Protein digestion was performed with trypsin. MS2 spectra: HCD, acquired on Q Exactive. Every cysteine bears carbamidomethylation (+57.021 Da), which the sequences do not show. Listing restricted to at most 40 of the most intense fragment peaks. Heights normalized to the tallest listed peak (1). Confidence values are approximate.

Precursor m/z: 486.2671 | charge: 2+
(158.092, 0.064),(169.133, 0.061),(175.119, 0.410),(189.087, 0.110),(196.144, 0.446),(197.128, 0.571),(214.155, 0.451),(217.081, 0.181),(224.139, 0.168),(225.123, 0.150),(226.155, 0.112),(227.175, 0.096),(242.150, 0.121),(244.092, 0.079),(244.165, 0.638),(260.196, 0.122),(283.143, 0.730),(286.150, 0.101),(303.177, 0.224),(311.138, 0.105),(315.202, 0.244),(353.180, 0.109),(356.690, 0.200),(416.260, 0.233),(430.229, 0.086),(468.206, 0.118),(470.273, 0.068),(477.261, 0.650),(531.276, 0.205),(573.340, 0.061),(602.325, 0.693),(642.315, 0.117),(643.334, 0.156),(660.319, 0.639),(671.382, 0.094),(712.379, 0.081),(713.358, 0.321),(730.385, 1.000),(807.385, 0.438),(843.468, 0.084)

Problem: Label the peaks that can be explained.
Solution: 175.119 = y1 | 303.177 = y2 | 416.260 = y3 | 602.325 = y5 | 730.385 = y6 | 843.468 = y7 | 242.150 = b2 | 158.092 = y1-NH3 | 286.150 = y2-NH3 | 470.273 = y4-NH3 | 712.379 = y6-H2O | 713.358 = y6-NH3 | 356.690 = y6-H2O^2+ | 224.139 = b2-H2O | 225.123 = b2-NH3 | 353.180 = b3-NH3 | 468.206 = b4-NH3 | 214.155 = a2 | 477.261 = precursor-H2O^2+ | 244.092 = internal QD

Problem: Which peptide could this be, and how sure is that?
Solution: QIQDALQR, 0.99
Probable second peptide in the scan: YFETDAPK (2+), giving 244.165 = y2 | 311.138 = b2 | 315.202 = y3 | 430.229 = y4 | 531.276 = y5 | 660.319 = y6 | 807.385 = y7